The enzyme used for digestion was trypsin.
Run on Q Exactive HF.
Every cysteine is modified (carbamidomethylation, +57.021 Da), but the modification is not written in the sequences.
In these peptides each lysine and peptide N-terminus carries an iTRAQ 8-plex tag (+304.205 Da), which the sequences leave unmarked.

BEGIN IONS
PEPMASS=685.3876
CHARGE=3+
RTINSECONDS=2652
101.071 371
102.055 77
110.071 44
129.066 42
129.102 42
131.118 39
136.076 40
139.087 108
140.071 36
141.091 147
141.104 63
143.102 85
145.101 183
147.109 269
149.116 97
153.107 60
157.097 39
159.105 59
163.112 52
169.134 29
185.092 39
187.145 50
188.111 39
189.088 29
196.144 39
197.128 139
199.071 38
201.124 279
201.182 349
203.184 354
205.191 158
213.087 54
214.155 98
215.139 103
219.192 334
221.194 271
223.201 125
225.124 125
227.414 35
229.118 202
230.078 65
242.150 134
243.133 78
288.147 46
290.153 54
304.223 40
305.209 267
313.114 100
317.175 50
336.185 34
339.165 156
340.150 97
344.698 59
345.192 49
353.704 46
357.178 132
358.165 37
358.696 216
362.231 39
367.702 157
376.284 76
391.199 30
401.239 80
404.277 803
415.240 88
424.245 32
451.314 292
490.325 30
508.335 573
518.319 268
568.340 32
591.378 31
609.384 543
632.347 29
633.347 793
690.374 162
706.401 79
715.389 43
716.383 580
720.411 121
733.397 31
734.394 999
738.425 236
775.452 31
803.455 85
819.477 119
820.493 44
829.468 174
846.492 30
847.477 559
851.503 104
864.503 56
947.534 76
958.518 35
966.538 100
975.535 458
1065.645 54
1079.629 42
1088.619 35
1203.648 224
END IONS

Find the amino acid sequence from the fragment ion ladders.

The precursor, m/z 685.3876 with charge state 3+, has neutral mass 2053.141 Da.

The y ions, taken from the C-terminus, build up from water plus a proton (19.018):
y1 451.314: +432.296 = K(+304.21)
y2 508.335: +57.021 = G
y3 609.384: +101.049 = T
y4 738.425: +129.041 = E
y5 851.503: +113.078 = L/I
y6 966.538: +115.035 = D
y7 1079.629: +113.091 = L/I
Remaining mass between the last y ion and MH+: 974.52 = a gap that this step does not resolve

The b ladder begins at 1.007 (a proton) and is read from the N-terminus:
b1 404.277: +403.270 = V with the terminal +304.21
b2 518.319: +114.042 = N
b3 633.347: +115.028 = D
b4 734.394: +101.047 = T
b5 847.477: +113.083 = L/I
b6 975.535: +128.058 = Q
b7 1088.619: +113.084 = L/I
b8 1203.648: +115.029 = D

The sequence assigned to this spectrum is VNDTIQIDLETGK, and its computed mass is 2053.152 Da. These steps cannot tell L from I.

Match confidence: 0.99
Ions assigned:
* 101.071 = Imm-Q
* 102.055 = Imm-E
* 187.145 = internal TI-CO
* 197.128 = internal TI-H2O
* 201.124 = internal ID-CO
* 214.155 = internal IQ-CO
* 215.139 = internal TI
* 229.118 = internal ID
* 230.078 = internal ND
* 242.150 = internal IQ
* 243.133 = internal LE
* 305.209 = whole tag
* 357.178 = internal QID
* 376.284 = a1+
* 404.277 = b1+
* 451.314 = y1+
* 490.325 = a2+
* 508.335 = y2+
* 518.319 = b2+
* 591.378 = y3-H2O+
* 609.384 = y3+
* 633.347 = b3+
* 706.401 = a4+
* 716.383 = b4-H2O+
* 720.411 = y4-H2O+
* 734.394 = b4+
* 738.425 = y4+
* 819.477 = a5+
* 829.468 = b5-H2O+
* 847.477 = b5+
* 851.503 = y5+
* 947.534 = a6+
* 958.518 = b6-NH3+
* 966.538 = y6+
* 975.535 = b6+
* 1079.629 = y7+
* 1088.619 = b7+
* 1203.648 = b8+